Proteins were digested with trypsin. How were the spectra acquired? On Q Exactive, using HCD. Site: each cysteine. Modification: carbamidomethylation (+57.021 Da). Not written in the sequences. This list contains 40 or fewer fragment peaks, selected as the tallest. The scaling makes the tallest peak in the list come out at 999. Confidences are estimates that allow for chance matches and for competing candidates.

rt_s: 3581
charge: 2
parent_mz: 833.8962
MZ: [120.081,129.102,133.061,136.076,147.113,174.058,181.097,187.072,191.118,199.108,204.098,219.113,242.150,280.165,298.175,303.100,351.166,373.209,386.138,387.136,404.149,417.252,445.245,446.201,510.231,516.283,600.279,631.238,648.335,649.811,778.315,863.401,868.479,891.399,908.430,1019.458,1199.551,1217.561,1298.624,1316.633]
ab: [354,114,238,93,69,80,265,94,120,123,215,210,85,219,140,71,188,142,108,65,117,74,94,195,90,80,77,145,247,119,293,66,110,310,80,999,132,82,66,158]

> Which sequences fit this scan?
1. HGSEGYFLQPTVFAN (near certain)

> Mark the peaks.
133.06 is y1, 204.10 is y2, 351.17 is y3, 648.34 is y6, 778.32 is b7, 891.40 is b8, 446.20 is b8 2+, 1019.46 is b9, 510.23 is b9 2+, 1217.56 is b11, 1316.63 is b12, 187.07 is y2-NH3, 1199.55 is b11-H2O, 600.28 is b11-H2O 2+, 1298.62 is b12-H2O, 649.81 is b12-H2O 2+, 863.40 is a8, 181.10 is int PT-H2O, 191.12 is int FA-CO, 199.11 is int PT, 219.11 is int FA, 242.15 is int LQ, 280.17 is int PTV-H2O, 298.18 is int PTV, 445.25 is int PTVF, 516.28 is int PTVFA, 120.08 is imm F, 136.08 is imm Y

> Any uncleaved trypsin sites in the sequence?
Missed sites: 0.

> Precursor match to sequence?
Expected m/z 833.8966; deviation -0.5 ppm.

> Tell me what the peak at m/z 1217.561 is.
m/z 1217.561 is b11: the first 11 residues (HGSEGYFLQPT), charge 1+.